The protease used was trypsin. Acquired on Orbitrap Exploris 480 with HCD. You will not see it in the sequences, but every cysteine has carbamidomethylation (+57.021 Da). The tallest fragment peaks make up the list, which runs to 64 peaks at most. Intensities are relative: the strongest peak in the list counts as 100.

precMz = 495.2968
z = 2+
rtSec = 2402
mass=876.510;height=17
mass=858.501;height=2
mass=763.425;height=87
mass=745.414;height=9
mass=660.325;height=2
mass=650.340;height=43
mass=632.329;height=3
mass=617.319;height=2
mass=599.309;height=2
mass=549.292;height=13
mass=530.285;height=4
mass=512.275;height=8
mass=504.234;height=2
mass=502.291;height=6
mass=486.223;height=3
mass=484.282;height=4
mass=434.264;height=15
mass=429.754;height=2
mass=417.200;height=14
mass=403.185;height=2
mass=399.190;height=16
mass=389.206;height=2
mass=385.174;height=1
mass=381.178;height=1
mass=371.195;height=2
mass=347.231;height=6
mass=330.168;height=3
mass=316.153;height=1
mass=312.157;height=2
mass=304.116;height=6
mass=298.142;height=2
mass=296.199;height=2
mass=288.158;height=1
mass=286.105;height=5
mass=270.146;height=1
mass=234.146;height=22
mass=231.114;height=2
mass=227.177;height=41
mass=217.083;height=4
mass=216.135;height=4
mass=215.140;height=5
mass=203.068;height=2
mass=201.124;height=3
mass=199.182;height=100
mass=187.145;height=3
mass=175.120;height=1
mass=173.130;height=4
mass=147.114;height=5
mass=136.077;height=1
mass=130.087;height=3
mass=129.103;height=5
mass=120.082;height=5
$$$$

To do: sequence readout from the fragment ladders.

In neutral form, the 2+ precursor at m/z 495.2968 has a mass of 988.579 Da.

In the y series, reading runs from the C-terminus and begins at water plus a proton (19.018):
y1 147.114: +128.096 = K
y2 234.146: +87.032 = S
y3 347.231: +113.085 = L/I
y4 434.264: +87.033 = S
y5 549.292: +115.028 = D
y6 650.340: +101.048 = T
y7 763.425: +113.085 = L/I
y8 876.510: +113.085 = L/I
Step from the last y ion to MH+: 113.08 = L/I

The spectrum is assigned to LLLTDSISK, calculated mass 988.580 Da. Note that the steps do not separate L from I.

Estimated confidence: 0.99
Interpreted peaks:
ion	m/z
y1	147.114
y2	234.146
y3	347.231
y4	434.264
y5	549.292
y6	650.340
y7	763.425
y8	876.510
b2	227.177
y1-H2O	129.103
y1-NH3	130.087
y2-H2O	216.135
y6-H2O	632.329
y7-H2O	745.414
y8-H2O	858.501
y8-H2O++	429.754
a2	199.182
SI-CO internal	173.130
LT-CO internal	187.145
SI internal	201.124
DS internal	203.068
LT internal	215.140
TD internal	217.083
SIS-H2O internal	270.146
TDS-H2O internal	286.105
SIS internal	288.158
DSI-H2O internal	298.142
TDS internal	304.116
LTD-H2O internal	312.157
DSI internal	316.153
LTD internal	330.168
DSIS internal	403.185
LTDS internal	417.200